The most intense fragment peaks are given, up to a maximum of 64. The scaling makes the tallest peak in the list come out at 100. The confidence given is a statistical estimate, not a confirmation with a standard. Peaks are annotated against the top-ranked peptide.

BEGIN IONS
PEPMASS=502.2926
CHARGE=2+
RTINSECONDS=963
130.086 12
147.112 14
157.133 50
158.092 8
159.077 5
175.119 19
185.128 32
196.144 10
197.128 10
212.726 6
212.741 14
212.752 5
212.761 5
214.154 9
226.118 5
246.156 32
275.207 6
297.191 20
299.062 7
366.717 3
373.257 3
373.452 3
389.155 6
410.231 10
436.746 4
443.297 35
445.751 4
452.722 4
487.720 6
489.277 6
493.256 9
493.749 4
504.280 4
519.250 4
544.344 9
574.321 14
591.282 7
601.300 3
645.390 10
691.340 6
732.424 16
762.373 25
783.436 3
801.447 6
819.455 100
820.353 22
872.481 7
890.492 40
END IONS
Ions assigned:
147.11,y1
275.21,y2
443.30,y4
544.34,y5
645.39,y6
732.42,y7
366.72,y7 2+
819.46,y8
410.23,y8 2+
890.49,y9
445.75,y9 2+
185.13,b2
130.09,y1-NH3
801.45,y8-H2O
872.48,y9-H2O
436.75,y9-H2O 2+
157.13,a2
159.08,int. AS
297.19,int. PAK
Candidates:
1. IASSTTPAKK, high
Modifications: none
Calculated monoisotopic mass: 1002.5710 Da
Precursor mass error: -0.3 ppm
Share of listed intensity explained: 60%
Protein: E3 ubiquitin-protein ligase RBBP6 (Rbbp6, P97868)
Protein's organism: Mus musculus
Neutral mass: 1002.571 Da

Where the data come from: The biological material was derived from Mus musculus. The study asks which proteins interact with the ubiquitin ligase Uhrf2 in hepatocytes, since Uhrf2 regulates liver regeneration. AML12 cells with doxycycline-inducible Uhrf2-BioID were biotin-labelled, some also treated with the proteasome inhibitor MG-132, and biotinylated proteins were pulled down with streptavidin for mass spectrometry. Recorded for this sample: strain: AML12; material: hepatocyte cell line cells; genotype: doxycycline-inducible Uhrf2-BioID; treatment: doxycycline + MG-132; dose: doxycycline 10 ug/ml, MG-132 5 uM; medium: DMEM, 10% FBS, 1% penicillin/streptomycin, 50 uM biotin; extract: streptavidin pull-down of biotinylated proteins. Proteins were cut into peptides with trypsin. Instrument | Q Exactive HF.